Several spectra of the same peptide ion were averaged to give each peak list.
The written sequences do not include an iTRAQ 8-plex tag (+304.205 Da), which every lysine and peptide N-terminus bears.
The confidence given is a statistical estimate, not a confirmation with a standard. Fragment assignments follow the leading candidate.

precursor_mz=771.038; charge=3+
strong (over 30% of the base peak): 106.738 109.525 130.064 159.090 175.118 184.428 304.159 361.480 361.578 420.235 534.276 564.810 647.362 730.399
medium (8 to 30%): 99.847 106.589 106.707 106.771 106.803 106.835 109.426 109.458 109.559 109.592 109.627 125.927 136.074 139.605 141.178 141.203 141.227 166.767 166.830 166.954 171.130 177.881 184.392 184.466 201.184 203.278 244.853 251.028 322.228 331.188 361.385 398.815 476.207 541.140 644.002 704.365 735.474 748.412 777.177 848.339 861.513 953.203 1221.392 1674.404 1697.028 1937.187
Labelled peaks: 175.118 y1 +R; 304.159 y2 +E; 476.207 y4 +GD; 848.339 y7 +NEE; 420.235 b1 +D; 534.276 b2 +N; 647.362 b3 +L; 748.412 b4 +T; 730.399 b4-H2O; 159.090 imm W
Peptide candidates:
1. DNLTLWTSDLNEEGDER (prob. 0.99)
Intensity explained: 35%
Protein match: 14-3-3-like protein GF14 epsilon (GRF10, P48347)
Species: Arabidopsis thaliana
Order taken from the database: L5-L10, N11-E13, G14-D15

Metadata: Organism(s): Arabidopsis thaliana. Frag. method: HCD.